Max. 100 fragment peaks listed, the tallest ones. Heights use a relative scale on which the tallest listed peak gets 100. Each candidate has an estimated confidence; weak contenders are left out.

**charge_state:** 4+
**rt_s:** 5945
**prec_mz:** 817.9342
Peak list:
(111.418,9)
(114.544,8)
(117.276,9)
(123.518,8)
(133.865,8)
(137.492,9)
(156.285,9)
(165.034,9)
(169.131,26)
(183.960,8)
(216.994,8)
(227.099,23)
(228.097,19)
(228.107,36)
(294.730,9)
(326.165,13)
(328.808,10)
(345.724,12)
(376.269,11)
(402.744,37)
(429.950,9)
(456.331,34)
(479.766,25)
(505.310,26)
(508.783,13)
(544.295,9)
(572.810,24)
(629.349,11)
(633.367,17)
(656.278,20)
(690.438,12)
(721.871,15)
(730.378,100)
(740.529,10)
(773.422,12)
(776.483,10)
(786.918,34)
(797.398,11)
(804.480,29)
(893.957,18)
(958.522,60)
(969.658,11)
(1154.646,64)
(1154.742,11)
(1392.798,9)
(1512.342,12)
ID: (+229.16)-LIPHNPN(+0.98)AGLSDLMTNPVPVPEVQEK(+229.16)
Confidence: 0.95
Mods: a TMT 6/10/11-plex tag on the N-terminus, deamidation on N7 and a TMT 6/10/11-plex tag on K26
Calculated mass: 3267.7579 Da
Intensity explained: 67%
Cleavages seen: 14 of 25
Source protein: Ryanodine receptor 2 (Ryr2, E9Q401)
Residues: 4392-4417
Taxon: Mus musculus
Measured neutral mass: 3267.708 Da
Explained peaks: 227.099 [internal PE] | 326.165 [internal VPE] | 345.724 [b4 2+] | 376.269 [y1] | 402.744 [b5 2+] | 456.331 [b2] | 479.766 [y6 2+] | 505.310 [y2] | 508.783 [b7 2+] | 544.295 [b8 2+] | 572.810 [b9 2+] | 629.349 [b10 2+] | 633.367 [y3] | 690.438 [b4] | 721.871 [b12-NH3 2+] | 730.378 [b12 2+] | 776.483 [a5] | 786.918 [b13 2+] | 804.480 [b5] | 893.957 [b15-H2O 2+] | 958.522 [y6] | 1154.646 [y8]

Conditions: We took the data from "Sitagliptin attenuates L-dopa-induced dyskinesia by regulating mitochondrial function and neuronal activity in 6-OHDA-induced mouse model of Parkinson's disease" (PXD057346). Taxonomy: Mus musculus. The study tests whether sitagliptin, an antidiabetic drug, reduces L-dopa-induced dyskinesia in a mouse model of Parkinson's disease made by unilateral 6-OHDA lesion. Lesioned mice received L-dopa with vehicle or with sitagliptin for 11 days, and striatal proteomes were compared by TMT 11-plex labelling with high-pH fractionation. Recorded for this sample: run type: fraction series; material: striatum; mixed conditions: vehicle + L-dopa and sitagliptin + L-dopa; fraction: fraction 05. The digestion used trypsin. The measurements used Orbitrap Exploris 240 as the mass spectrometer and HCD for fragmentation.